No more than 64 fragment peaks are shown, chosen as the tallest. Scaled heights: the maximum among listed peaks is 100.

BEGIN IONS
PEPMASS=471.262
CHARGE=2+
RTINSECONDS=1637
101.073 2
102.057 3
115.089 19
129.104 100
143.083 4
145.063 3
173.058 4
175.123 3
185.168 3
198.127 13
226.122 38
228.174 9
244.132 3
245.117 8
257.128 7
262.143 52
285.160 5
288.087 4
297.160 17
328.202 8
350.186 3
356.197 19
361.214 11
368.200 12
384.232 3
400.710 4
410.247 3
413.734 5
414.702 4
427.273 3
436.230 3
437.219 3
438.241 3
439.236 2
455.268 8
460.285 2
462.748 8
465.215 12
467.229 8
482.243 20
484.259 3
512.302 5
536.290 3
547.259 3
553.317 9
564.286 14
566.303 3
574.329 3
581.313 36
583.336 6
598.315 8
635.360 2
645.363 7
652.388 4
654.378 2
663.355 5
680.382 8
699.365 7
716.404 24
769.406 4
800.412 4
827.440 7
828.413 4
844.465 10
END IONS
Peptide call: PQAANVVKD [99%]
PTMs: none; Explained intensity: 64%; Bond coverage: 7 of 8; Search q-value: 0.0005; Protein: Cold-shock protein (cspC, A0A1D2KNC0); Residues: 58-66; Specificity: one end was not made by the enzyme
Matched peaks:
101.073: immonium Q
115.089: internal AA-CO
143.083: internal AA
198.127: a2
226.122: b2
228.174: internal VK
244.132: y2-H2O
245.117: y2-NH3
257.128: internal AAN
262.143: y2
285.160: internal ANV
297.160: b3
350.186: b4-H2O
356.197: internal AANV
361.214: y3
368.200: b4
384.232: internal ANVV
413.734: y8-H2O++
460.285: y4
462.748: prec-NH3++
465.215: b5-NH3
482.243: b5
553.317: a6
564.286: b6-NH3
574.329: y5
581.313: b6
645.363: y6
652.388: a7
663.355: b7-NH3
680.382: b7
716.404: y7
827.440: y8-NH3
844.465: y8

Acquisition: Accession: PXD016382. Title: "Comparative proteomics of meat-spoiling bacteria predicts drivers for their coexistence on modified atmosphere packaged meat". Sample details: material: bacterial cells; medium: meat simulation medium; time: exponential growth phase. The protein sample was treated with trypsin for digestion. Setup: Q Exactive HF-X, HCD.